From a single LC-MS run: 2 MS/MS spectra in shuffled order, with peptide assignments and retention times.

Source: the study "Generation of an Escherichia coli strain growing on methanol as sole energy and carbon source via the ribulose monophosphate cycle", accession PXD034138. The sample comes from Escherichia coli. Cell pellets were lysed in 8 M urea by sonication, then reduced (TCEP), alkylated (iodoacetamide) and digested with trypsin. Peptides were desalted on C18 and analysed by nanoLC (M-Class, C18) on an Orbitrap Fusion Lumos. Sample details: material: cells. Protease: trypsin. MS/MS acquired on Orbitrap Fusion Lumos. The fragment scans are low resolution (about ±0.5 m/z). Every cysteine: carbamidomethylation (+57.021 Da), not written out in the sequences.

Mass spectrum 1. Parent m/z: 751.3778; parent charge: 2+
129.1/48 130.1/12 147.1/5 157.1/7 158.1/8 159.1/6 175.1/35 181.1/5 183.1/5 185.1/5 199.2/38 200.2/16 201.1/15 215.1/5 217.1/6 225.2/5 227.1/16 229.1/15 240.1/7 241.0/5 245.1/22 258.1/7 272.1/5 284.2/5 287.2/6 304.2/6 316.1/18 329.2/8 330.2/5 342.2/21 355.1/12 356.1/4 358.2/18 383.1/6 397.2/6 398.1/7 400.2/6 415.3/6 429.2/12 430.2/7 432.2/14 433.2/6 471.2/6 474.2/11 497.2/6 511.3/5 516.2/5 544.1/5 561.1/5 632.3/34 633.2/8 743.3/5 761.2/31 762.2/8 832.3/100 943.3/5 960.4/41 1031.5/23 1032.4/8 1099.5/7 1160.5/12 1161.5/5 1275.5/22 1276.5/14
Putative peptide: ILDEAKAEAEQER
Match probability: 0.99
Peaks accounted for: {"175.1": "y(1)", "304.2": "y(2)", "432.2": "y(3)", "561.1": "y(4)", "632.3": "y(5)", "761.2": "y(6)", "832.3": "y(7)", "960.4": "y(8)", "1031.5": "y(9)", "516.2": "y(9)^2+", "1160.5": "y(10)", "1275.5": "y(11)", "227.1": "b(2)", "342.2": "b(3)", "471.2": "b(4)", "157.1": "y(1)-H2O", "158.1": "y(1)-NH3", "287.2": "y(2)-NH3", "415.3": "y(3)-NH3", "743.3": "y(6)-H2O", "943.3": "y(8)-NH3", "199.2": "a(2)", "433.2": "y(3) M+1", "633.2": "y(5) M+1", "762.2": "y(6) M+1", "1032.4": "y(9) M+1", "1161.5": "y(10) M+1", "1276.5": "y(11) M+1"}
RT: 68.8 min

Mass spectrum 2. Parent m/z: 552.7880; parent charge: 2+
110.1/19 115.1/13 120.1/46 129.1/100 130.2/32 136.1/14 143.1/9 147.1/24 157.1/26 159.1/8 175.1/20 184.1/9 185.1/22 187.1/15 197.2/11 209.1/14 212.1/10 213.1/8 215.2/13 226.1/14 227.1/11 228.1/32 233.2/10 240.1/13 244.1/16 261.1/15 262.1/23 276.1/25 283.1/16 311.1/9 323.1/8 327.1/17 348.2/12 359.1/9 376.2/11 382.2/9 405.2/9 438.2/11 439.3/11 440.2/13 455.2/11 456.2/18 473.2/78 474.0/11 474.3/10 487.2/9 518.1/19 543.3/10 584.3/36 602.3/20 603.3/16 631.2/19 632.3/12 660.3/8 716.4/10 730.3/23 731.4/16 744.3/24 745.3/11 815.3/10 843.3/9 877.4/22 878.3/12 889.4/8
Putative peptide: (+43.01)-ALFKEPNDK
Match probability: 0.90
Peaks accounted for: {"147.1": "y(1)", "262.1": "y(2)", "376.2": "y(3)", "473.2": "y(4)", "602.3": "y(5)", "730.3": "y(6)", "877.4": "y(7)", "439.3": "y(7)^2+", "115.1": "b(1)", "228.1": "b(2)", "843.3": "b(7)", "129.1": "y(1)-H2O", "244.1": "y(2)-H2O", "359.1": "y(3)-NH3", "455.2": "y(4)-H2O", "456.2": "y(4)-NH3", "120.1": "F immonium", "878.3": "y(7) M+1"}
RT: 65.1 min